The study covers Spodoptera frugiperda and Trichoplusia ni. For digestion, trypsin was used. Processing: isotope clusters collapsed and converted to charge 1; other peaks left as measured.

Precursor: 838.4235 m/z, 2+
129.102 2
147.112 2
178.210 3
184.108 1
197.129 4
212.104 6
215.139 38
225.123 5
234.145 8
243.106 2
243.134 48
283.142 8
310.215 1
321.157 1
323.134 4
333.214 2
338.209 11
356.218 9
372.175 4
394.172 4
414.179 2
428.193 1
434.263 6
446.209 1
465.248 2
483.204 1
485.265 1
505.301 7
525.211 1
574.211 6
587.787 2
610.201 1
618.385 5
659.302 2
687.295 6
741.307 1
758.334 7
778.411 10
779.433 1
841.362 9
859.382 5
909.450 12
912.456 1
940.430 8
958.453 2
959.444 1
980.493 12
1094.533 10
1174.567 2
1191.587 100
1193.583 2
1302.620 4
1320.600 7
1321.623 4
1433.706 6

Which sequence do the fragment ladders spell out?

The neutral mass of the precursor (m/z 838.4235, 2+) is 1674.832 Da.

y ions read from the C-terminal end; the starting point is water plus a proton (19.018):
y1 147.112: +128.094 = K
y2 234.145: +87.033 = S
y3 333.214: +99.069 = V
y4 434.263: +101.049 = T
y5 505.301: +71.038 = A
y6 618.385: +113.084 = L/I
y7 778.411: +160.026 = C(+57.02)
y8 909.450: +131.039 = M
y9 980.493: +71.043 = A
y10 1094.533: +114.040 = N
y11 1191.587: +97.054 = P
y13 1433.706: +242.119 = a gap that fits E + L/I, or K + N, or N + Q (order open)
Beyond the last y ion, up to the whole peptide (MH+): 242.13 = a gap that fits E + L/I, or K + N (order open)

The b-ion series, read from the N-terminus, with a start of 1.007 (one proton):
b2 243.134: +242.127 = a gap that fits E + L/I, or K + N (order open)
b3 356.218: +113.084 = L/I
b4 485.265: +129.047 = E

Combined: [242.127 Da]LEPNAMC[Carbamidomethyl]LATVSK. These steps give only the mass of each gap. L is written for L/I.

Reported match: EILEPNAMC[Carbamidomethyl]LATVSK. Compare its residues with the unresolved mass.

EI weighs 242.127, for the gap of 242.127.
The peptide's calculated mass is 1674.832 Da.

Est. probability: 99%
Assigned peaks: 1191.587: y11, 243.134: b2, 215.139: a2, 909.450: y8, 980.493: y9, 338.209: b3-H2O, 1094.533: y10, 778.411: y7, 356.218: b3, 234.145: y2, 283.142: PNA internal, 505.301: y5, 212.104: PN internal, 434.263: y4, 574.211: PNAMC[Carbamidomethyl] internal, 687.295: PNAMC[Carbamidomethyl]L internal, 1433.706: y13, 225.123: b2-H2O, 618.385: y6, 1302.620: y12-H2O, 333.214: y3, 147.112: y1, 1174.567: y11-NH3, 129.102: y1-H2O, 414.179: PNAM internal, 587.787: y11-NH3++, 485.265: b4, 446.209: C[Carbamidomethyl]LAT internal, 184.108: PN-CO internal